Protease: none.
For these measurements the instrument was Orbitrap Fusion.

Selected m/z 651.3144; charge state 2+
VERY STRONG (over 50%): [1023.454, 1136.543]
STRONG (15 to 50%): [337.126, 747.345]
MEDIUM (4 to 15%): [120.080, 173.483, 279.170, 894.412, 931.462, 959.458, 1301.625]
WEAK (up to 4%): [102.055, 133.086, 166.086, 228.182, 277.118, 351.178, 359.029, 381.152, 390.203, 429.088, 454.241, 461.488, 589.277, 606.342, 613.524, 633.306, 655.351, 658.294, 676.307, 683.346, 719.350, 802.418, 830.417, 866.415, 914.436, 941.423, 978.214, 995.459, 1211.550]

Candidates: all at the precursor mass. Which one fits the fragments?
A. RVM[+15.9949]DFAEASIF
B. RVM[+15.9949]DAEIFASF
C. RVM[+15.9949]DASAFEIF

Pick C, RVM[+15.9949]DASAFEIF. Matched b and y ions stand at 4 for A, 3 for B and 8 for C.

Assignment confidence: 0.99
Identified fragments:
m/z 166.086: y1
m/z 279.170: y2
m/z 589.277: b5
m/z 676.307: b6
m/z 747.345: b7
m/z 894.412: b8
m/z 1023.454: b9
m/z 1136.543: b10
m/z 390.203: y3-H2O
m/z 454.241: b4-CH4SO
m/z 658.294: b6-H2O
m/z 683.346: b7-CH4SO
m/z 830.417: b8-CH4SO
m/z 959.458: b9-CH4SO
m/z 228.182: a2
m/z 719.350: a7
m/z 866.415: a8
m/z 995.459: a9
m/z 1301.625: precursor
m/z 277.118: internal FE
m/z 102.055: E immonium
m/z 120.080: F immonium